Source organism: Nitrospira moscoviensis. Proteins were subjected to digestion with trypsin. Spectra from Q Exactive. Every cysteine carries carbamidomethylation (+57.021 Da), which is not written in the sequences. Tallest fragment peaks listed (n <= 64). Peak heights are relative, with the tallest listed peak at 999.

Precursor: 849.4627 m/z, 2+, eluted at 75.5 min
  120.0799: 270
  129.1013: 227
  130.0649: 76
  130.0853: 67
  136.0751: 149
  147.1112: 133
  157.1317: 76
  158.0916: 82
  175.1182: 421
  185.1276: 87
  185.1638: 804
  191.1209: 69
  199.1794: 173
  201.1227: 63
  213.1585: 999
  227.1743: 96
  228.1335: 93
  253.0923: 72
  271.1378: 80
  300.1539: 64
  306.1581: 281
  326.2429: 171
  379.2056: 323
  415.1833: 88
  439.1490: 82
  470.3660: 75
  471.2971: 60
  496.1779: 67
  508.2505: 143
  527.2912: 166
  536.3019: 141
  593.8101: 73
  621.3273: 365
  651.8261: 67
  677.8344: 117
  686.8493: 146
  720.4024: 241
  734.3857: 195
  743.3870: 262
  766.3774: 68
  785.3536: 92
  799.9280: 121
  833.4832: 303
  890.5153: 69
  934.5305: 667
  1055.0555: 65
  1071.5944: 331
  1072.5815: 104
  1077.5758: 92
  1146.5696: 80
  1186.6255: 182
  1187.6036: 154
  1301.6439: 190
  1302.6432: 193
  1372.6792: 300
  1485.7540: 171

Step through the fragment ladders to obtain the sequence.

Since the precursor at m/z 849.4627 has charge 2+, its neutral mass is 1696.911 Da.

y ions read from the C-terminal end; the starting point is water plus a proton (19.018):
y1 175.1182: +156.1004 = R
y3 379.2056: +204.0874 = possibly F + G
y4 508.2505: +129.0449 = E
y5 621.3273: +113.0768 = L/I
y6 720.4024: +99.0751 = V
y7 833.4832: +113.0808 = L/I
y8 934.5305: +101.0473 = T
y9 1071.5944: +137.0639 = H
y10 1186.6255: +115.0311 = D
y11 1301.6439: +115.0184 = D
y12 1372.6792: +71.0353 = A
y13 1485.7540: +113.0748 = L/I
Last y ion to MH+: 212.16 = possibly L/I + V

For the b series, read from the N-terminus and start from a proton (1.007):
b2 213.1585: +212.1512 = possibly L/I + V
b3 326.2429: +113.0844 = L/I
b ion 1077.5758: +751.3329 = a gap of unknown composition

That gives <212.1512>LADDHTLVLE<204.0874>R; these steps do not settle the rest. Any L could be I.

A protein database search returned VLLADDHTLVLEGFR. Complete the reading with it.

212.1512: VL, 212.152 by calculation
204.0874: GF, 204.090 by calculation
Calculated mass 1696.915 Da; observed 1696.911 Da.

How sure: high
Identified fragments: 120.0799 [F immonium] | 157.1317 [int. LA-CO] | 158.0916 [y(1)-NH3] | 175.1182 [y(1)] | 185.1276 [int. LA] | 185.1638 [a(2)] | 199.1794 [int. LL-CO] | 213.1585 [b(2)] | 227.1743 [int. LL] | 253.0923 [int. DH] | 300.1539 [int. LAD] | 326.2429 [b(3)] | 379.2056 [y(3)] | 415.1833 [int. LADD] | 508.2505 [y(4)] | 527.2912 [y(9)-H2O++] | 536.3019 [y(9)++] | 593.8101 [y(10)++] | 621.3273 [y(5)] | 677.8344 [y(12)-H2O++] | 686.8493 [y(12)++] | 720.4024 [y(6)] | 734.3857 [y(13)-H2O++] | 743.3870 [y(13)++] | 799.9280 [y(14)++] | 833.4832 [y(7)] | 934.5305 [y(8)] | 1071.5944 [y(9)] | 1077.5758 [b(10)] | 1186.6255 [y(10)] | 1301.6439 [y(11)] | 1302.6432 [y(11) 13C] | 1372.6792 [y(12)] | 1485.7540 [y(13)]